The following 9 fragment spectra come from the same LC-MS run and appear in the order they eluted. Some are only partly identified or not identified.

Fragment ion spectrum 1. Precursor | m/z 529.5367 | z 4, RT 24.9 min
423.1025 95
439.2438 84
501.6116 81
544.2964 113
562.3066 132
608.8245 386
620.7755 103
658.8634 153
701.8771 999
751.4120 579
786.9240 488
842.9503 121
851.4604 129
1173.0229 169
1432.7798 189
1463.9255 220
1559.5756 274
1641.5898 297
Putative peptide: LATEQAVSVEANKETNVRR 0.90
Fragment ions:
y9^2+ 544.2964
y10^2+ 608.8245
y11^3+ 439.2438
y12^2+ 701.8771
y13^2+ 751.4120
y14^2+ 786.9240

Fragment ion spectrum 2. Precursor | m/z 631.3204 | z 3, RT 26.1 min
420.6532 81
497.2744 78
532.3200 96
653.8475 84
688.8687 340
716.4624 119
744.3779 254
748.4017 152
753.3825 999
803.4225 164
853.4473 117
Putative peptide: DATVEAGDEKKESPIFR 0.90
Fragment ions:
y4 532.3200
y6 748.4017
y12^2+ 688.8687
y13^2+ 753.3825
y15^2+ 853.4473
y13-H2O^2+ 744.3779

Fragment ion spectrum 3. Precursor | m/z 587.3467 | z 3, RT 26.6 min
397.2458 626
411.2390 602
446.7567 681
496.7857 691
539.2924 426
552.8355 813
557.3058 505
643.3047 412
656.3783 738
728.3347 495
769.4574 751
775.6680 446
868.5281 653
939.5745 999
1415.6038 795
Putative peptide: KKQEGLHAVIVEVGPR 0.90
Fragment ions:
y5 557.3058
y6 656.3783
y7 769.4574
y8 868.5281
y9 939.5745
b7^2+ 411.2390
b8^2+ 446.7567
b10^2+ 552.8355
y5-H2O 539.2924

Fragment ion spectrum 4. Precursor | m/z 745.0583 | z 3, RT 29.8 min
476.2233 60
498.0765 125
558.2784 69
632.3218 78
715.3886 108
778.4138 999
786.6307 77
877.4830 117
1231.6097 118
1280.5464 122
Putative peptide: KSEMPAVKNEELVPGATFTGK 0.60
Fragment ions:
y8 778.4138
y9 877.4830
b4 476.2233
y12-NH3 1231.6097

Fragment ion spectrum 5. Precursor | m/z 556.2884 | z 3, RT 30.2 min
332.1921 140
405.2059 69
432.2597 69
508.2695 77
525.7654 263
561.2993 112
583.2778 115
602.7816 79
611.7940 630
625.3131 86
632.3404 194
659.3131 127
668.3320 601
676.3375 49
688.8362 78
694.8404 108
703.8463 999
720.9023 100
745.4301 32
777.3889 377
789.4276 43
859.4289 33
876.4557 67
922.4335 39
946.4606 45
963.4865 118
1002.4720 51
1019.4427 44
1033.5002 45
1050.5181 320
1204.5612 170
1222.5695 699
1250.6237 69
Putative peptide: IFALGDSSSLRDSNGK 0.99
Fragment ions:
y4 405.2059
y6 676.3375
y7 789.4276
y8 876.4557
y9 963.4865
y10 1050.5181
y10^2+ 525.7654
y11^2+ 583.2778
y12 1222.5695
y12^2+ 611.7940
y13^2+ 668.3320
y14^2+ 703.8463
y15^2+ 777.3889
b3 332.1921
y6-NH3 659.3131
y8-NH3 859.4289
y9-NH3 946.4606
y10-NH3 1033.5002
y12-H2O 1204.5612
y12-H2O^2+ 602.7816
y14-H2O^2+ 694.8404

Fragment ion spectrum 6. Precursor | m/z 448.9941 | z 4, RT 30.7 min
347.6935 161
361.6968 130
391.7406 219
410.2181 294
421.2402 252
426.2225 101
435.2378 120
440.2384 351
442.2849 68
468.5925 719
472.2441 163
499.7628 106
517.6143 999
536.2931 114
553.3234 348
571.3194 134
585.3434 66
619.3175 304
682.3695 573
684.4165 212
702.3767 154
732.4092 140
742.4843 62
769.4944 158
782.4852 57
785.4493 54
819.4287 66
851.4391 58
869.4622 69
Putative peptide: ELFSLRDIHEIHQR 0.90
Fragment ions:
y3 440.2384
y4 553.3234
y5 682.3695
y6 819.4287
y6^2+ 410.2181
y11^2+ 702.3767
y11^3+ 468.5925
y12^3+ 517.6143
y4-NH3 536.2931

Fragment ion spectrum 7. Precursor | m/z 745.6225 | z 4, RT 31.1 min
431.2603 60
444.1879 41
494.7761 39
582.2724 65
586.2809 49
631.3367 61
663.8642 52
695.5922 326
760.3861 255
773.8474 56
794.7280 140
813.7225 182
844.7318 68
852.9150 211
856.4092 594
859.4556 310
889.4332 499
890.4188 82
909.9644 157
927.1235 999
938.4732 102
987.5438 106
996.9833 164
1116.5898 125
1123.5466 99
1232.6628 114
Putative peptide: SILVEGHSDSHIDSASEVEKVEAENIGK 0.90
Fragment ions:
y4 431.2603
y6 631.3367
y7 760.3861
y8 859.4556
y9 987.5438
y10 1116.5898
y16^2+ 852.9150
y24^3+ 856.4092
y25^3+ 889.4332
y26^3+ 927.1235
y26^4+ 695.5922
b9 938.4732

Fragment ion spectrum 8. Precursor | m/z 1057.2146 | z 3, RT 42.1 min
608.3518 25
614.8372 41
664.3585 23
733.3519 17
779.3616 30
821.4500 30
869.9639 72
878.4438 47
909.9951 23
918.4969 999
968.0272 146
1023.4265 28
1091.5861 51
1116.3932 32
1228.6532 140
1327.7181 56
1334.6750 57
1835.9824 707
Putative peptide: WGSTAFQNMLVVPPGSGIVHQVNLEYLGR 0.90
Fragment ions:
y9 1091.5861
y10 1228.6532
y10^2+ 614.8372
y11 1327.7181
y11^2+ 664.3585
y15^2+ 821.4500
y16^2+ 869.9639
y17 1835.9824
y17^2+ 918.4969
y18^2+ 968.0272
b9 1023.4265
b12 1334.6750
y17-NH3^2+ 909.9951

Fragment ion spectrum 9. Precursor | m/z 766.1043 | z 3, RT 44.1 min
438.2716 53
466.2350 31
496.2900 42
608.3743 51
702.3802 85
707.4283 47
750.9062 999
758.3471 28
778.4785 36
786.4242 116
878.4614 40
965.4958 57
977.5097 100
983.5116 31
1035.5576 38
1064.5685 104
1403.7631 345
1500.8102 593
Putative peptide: QTLLGLVAPPELVEELKSTMK 0.90
Fragment ions:
y4 466.2350
y8 965.4958
y9 1064.5685
y12 1403.7631
y12^2+ 702.3802
y13 1500.8102
y13^2+ 750.9062
y14^2+ 786.4242
b4-H2O 438.2716
b6-H2O 608.3743
b8-H2O 778.4785

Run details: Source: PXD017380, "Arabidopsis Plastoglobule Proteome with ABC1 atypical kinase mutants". The specimen is from Arabidopsis thaliana. The study asks how loss of ABC1 atypical kinases changes the protein composition of chloroplast plastoglobules and thylakoids in Arabidopsis. Wild type and null mutants abc1k1, abc1k3 and abc1k6 were grown on soil, and plastoglobule and thylakoid proteins were separated on two gels (biological replicates). Each lane was cut into gel slices and analysed by label-free LC-MS/MS. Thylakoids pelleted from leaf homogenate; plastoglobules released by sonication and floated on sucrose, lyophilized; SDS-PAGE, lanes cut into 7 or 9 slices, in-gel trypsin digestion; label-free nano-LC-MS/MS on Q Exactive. Proteolytic enzyme: trypsin. Instrument for these spectra: Q Exactive.